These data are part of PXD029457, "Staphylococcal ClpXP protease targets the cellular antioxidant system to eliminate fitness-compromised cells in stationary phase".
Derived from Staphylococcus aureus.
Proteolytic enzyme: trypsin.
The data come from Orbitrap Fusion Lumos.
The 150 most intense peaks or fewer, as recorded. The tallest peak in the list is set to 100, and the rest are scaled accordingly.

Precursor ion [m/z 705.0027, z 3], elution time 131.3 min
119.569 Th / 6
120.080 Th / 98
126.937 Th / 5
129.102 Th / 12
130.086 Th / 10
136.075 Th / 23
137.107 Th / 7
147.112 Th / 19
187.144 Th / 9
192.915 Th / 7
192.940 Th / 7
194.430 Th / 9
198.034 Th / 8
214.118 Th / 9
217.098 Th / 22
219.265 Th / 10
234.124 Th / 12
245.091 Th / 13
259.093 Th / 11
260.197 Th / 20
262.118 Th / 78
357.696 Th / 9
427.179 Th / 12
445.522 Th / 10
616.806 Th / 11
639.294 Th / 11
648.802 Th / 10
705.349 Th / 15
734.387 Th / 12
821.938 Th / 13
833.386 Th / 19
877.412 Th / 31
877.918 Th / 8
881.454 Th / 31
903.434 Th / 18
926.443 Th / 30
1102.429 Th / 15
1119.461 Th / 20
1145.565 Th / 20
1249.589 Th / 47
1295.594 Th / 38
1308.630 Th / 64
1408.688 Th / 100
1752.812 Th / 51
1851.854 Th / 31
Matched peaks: 147.112 y1, 260.197 y2, 734.387 y6, 881.454 y7, 1145.565 y9, 1308.630 y10, 833.386 y13 2+, 1752.812 y14, 926.443 y15 2+, 262.118 b2, 1119.461 b9, 129.102 y1-H2O, 130.086 y1-NH3, 245.091 b2-NH3, 1102.429 b9-NH3, 234.124 a2, 214.118 internal NV, 259.093 internal EE, 120.080 immonium F, 136.075 immonium Y
Putative IDs:
1. FNVSEEVYEIFQNTMLK + a sodium ion in place of a proton (+21.982 Da) (site open): 0.90
Taxon: Staphylococcus aureus; Observed mass: 2111.986 Da